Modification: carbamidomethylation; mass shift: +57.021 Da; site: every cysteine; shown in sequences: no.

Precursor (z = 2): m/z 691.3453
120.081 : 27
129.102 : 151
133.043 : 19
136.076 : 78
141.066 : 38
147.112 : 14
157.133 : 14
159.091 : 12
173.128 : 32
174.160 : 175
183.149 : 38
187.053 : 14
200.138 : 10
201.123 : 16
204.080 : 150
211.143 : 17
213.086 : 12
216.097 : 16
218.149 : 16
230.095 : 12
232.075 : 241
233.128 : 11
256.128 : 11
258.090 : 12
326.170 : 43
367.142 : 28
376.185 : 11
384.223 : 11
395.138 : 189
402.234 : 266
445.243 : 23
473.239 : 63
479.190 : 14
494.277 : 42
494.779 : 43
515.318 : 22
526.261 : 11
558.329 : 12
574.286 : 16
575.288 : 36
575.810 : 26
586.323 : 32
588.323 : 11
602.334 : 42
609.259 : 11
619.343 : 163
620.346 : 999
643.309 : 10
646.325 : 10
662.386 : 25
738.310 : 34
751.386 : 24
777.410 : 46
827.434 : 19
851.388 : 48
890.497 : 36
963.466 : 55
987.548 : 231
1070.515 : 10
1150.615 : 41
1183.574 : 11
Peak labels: 147.112 y1, 218.149 y2, 402.234 y4, 515.318 y5, 662.386 y6, 777.410 y7, 890.497 y8, 987.548 y9, 494.277 y9^2, 1150.615 y10, 575.810 y10^2, 232.075 b2, 395.138 b3, 129.102 y1-H2O, 200.138 y2-H2O, 201.123 y2-NH3, 384.223 y4-H2O, 133.043 a1, 204.080 a2, 367.142 a3, 183.149 internal-PI-CO, 211.143 internal-PI, 256.128 internal-PSA, 326.170 internal-PID, 376.185 internal-IDF, 445.243 internal-AYPI, 473.239 internal-PIDF, 586.323 internal-PIDFI, 120.081 F immonium, 136.076 Y immonium, 494.779 y9^2 13C
Candidate: CAYPIDFIPSAK, firm
Mods: only the fixed ones | Monoisotopic mass: 1380.6748 Da | Precursor mass error: +0.9 ppm | Intensity explained: 51% | Bond coverage: 9 of 11 | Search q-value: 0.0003 | Measured neutral mass: 1380.676 Da | Stretches of unproven order: C1-A2, P9-S10

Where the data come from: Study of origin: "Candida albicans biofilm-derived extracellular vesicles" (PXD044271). Biological source: Candida albicans. Recorded for this sample: strain: SC5314; material: biofilm-derived extracellular vesicles; medium: RPMI 1640 with HEPES; time: 48 h biofilm growth. The digesting enzyme was trypsin. Acquisition instrument: Q Exactive HF.